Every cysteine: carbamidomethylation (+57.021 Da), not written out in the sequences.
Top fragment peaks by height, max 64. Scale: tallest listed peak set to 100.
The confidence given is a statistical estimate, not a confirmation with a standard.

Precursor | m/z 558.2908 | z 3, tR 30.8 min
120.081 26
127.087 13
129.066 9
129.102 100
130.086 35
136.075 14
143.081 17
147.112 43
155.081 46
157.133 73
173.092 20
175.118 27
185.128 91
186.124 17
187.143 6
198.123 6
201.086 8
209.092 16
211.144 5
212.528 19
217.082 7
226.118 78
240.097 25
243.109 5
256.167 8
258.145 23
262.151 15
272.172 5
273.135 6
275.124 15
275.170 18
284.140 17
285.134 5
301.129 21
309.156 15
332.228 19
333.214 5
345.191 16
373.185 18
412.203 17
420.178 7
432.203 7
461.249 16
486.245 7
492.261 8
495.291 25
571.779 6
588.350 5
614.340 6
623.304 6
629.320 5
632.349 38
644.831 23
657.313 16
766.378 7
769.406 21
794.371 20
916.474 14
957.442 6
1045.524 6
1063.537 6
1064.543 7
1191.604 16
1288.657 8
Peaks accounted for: [(147.112, "y1"), (332.228, "y3"), (495.291, "y4"), (632.349, "y5"), (769.406, "y6"), (916.474, "y7"), (1063.537, "y8"), (1191.604, "y10"), (1288.657, "y11"), (644.831, "y11++"), (185.128, "b2"), (256.167, "b3"), (129.102, "y1-H2O"), (130.086, "y1-NH3"), (157.133, "a2"), (226.118, "int PGA"), (373.185, "int PGAF"), (432.203, "int FFH"), (486.245, "int HYGK"), (657.313, "int PGAFFH"), (120.081, "F immonium"), (136.075, "Y immonium"), (1064.543, "y8 13C")]
Possible peptides:
1) IAAEPGAFFHHYGKK (99%)
Elemental formula: C80H113N21O19
Calculated mass: 1671.8522 Da
Precursor mass error: -0.9 ppm
Share of listed intensity explained: 57%
Bonds covered: 11 of 14
Source protein: N5-carboxyaminoimidazole ribonucleotide synthase (purK, N0B641)
Position in protein: 335-349
Specificity: one end was not made by the enzyme
Order not fixed by the main ion series: I1-A2, G6-A7, G13-K14

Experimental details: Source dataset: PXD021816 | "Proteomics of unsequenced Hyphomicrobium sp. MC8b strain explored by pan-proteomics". Sample origin: Hyphomicrobium sp. MC8b. Conditions of this sample: strain: MC8b; material: cells; medium: mineral minimal medium; time: exponential phase; genome: PRJEB40967. The protein sample was treated with trypsin for digestion. Instrument for these spectra: Q Exactive HF.